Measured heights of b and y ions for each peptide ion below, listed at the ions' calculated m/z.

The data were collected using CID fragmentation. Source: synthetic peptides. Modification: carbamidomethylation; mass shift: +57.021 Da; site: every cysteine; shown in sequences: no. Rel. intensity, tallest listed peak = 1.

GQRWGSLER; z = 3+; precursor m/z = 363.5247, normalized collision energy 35
- 152.584 <0.03> "y2++"
- 175.119 <0.06> "y1"
- 186.087 <0.14> "b2"
- 209.126 <0.11> "y3++"
- 252.642 <0.14> "y4++"
- 264.638 <0.14> "b4++"
- 293.148 <0.17> "b5++"
- 304.162 <0.40> "y2"
- 336.664 <0.17> "b6++"
- 342.188 <0.06> "b3"
- 393.206 <0.09> "b7++"
- 417.246 <0.40> "y3"
- 452.243 <1.00> "y7++"
- 504.278 <0.23> "y4"
- 528.268 <0.06> "b4"
- 561.299 <0.14> "y5"
- 585.289 <0.09> "b5"
- 672.321 <0.03> "b6"

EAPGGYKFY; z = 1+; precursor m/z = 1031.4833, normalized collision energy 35
- 457.245 <0.08> "y3"
- 575.246 <0.06> "b6"
- 620.308 <0.02> "y4"
- 677.329 <0.02> "y5"
- 703.341 <0.04> "b7"
- 734.351 <0.01> "y6"
- 831.404 <1.00> "y7"
- 850.409 <0.25> "b8"
- 902.441 <0.10> "y8"

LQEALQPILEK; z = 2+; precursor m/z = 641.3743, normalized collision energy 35
- 242.150 <0.30> "b2"
- 276.155 <0.04> "y2"
- 371.193 <0.13> "b3"
- 389.239 <0.12> "y3"
- 442.230 <0.14> "b4"
- 555.314 <0.25> "b5"
- 584.832 <0.08> "y10++"
- 599.376 <0.68> "y5"
- 683.372 <0.34> "b6"
- 727.435 <0.43> "y6"
- 840.519 <0.30> "y7"
- 893.509 <0.10> "b8"
- 911.556 <0.31> "y8"
- 1006.593 <0.10> "b9"
- 1040.599 <1.00> "y9"
- 1135.636 <0.08> "b10"

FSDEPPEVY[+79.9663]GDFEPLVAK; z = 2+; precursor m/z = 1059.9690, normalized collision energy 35
- 479.177 <0.02> "b4"
- 527.355 <0.06> "y5"
- 609.776 <0.01> "y10++"
- 656.398 <0.03> "y6"
- 659.310 <0.01> "y11++"
- 772.358 <0.02> "y13++"
- 802.325 <0.02> "b7"
- 803.466 <0.03> "y7"
- 820.884 <1.00> "y14++"
- 885.405 <0.02> "y15++"
- 901.394 <0.08> "b8"
- 918.493 <0.02> "y8"
- 942.919 <0.03> "y16++"
- 975.515 <0.10> "y9"
- 986.435 <0.06> "y17++"
- 1144.423 <0.04> "b9"
- 1201.445 <0.02> "b10"
- 1218.544 <0.15> "y10"
- 1316.472 <0.01> "b11"
- 1317.613 <0.06> "y11"
- 1543.708 <0.06> "y13"
- 1592.583 <0.06> "b13"
- 1640.761 <0.08> "y14"
- 1901.788 <0.02> "b16"

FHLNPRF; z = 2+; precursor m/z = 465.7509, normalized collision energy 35
- 166.086 <0.11> "y1"
- 256.634 <0.08> "b4++"
- 285.135 <0.79> "b2"
- 383.211 <0.15> "b6++"
- 392.217 <0.62> "y6++"
- 398.219 <0.32> "b3"
- 419.240 <0.17> "y3"
- 512.262 <0.08> "b4"
- 533.283 <0.35> "y4"
- 646.367 <1.00> "y5"
- 765.415 <0.09> "b6"
- 783.426 <0.02> "y6"

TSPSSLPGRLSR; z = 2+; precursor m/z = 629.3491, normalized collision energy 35
- 262.151 <0.02> "y2"
- 343.209 <0.08> "y6++"
- 375.235 <0.04> "y3"
- 399.751 <0.05> "y7++"
- 442.235 <0.02> "b9++"
- 443.267 <0.05> "y8++"
- 486.783 <0.02> "y9++"
- 531.336 <0.01> "y4"
- 535.309 <1.00> "y10++"
- 542.293 <0.01> "b11++"
- 573.288 <0.04> "b6"
- 578.825 <0.14> "y11++"
- 588.358 <0.03> "y5"
- 670.341 <0.02> "b7"
- 685.410 <0.25> "y6"
- 727.362 <0.04> "b8"
- 798.494 <0.03> "y7"
- 883.463 <0.04> "b9"
- 885.526 <0.03> "y8"
- 972.559 <0.03> "y9"
- 996.547 <0.02> "b10"
- 1069.611 <0.03> "y10"
- 1083.579 <0.16> "b11"

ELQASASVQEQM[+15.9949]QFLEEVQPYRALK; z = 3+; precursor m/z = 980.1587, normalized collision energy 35
- 371.193 <0.02> "b3"
- 374.229 <0.01> "y6++"
- 438.259 <0.03> "y7++"
- 442.230 <0.01> "b4"
- 487.335 <0.02> "y4"
- 529.262 <0.04> "b5"
- 552.314 <0.04> "y9++"
- 600.299 <0.07> "b6"
- 616.835 <0.05> "y10++"
- 650.398 <0.01> "y5"
- 673.377 <0.04> "y11++"
- 687.331 <0.04> "b7"
- 746.912 <0.05> "y12++"
- 747.451 <0.14> "y6"
- 786.399 <0.05> "b8"
- 810.941 <0.05> "y13++"
- 875.510 <0.22> "y7"
- 884.459 <0.12> "y14++"
- 914.458 <0.06> "b9"
- 948.488 <0.38> "y15++"
- 1013.009 <0.29> "y16++"
- 1043.500 <0.04> "b10"
- 1077.038 <0.81> "y17++"
- 1103.621 <0.05> "y9"
- 1126.573 <0.29> "y18++"
- 1170.089 <1.00> "y19++"
- 1171.559 <0.55> "b11"
- 1205.607 <0.54> "y20++"
- 1232.663 <0.03> "y10"
- 1249.123 <0.53> "y21++"
- 1284.642 <0.51> "y22++"
- 1304.621 <0.02> "b22++"
- 1318.594 <0.03> "b12"
- 1340.140 <0.07> "b23++"
- 1348.671 <0.05> "y23++"
- 1396.682 <0.03> "b24++"
- 1405.213 <0.02> "y24++"
- 1446.653 <0.02> "b13"
- 1593.721 <0.01> "b14"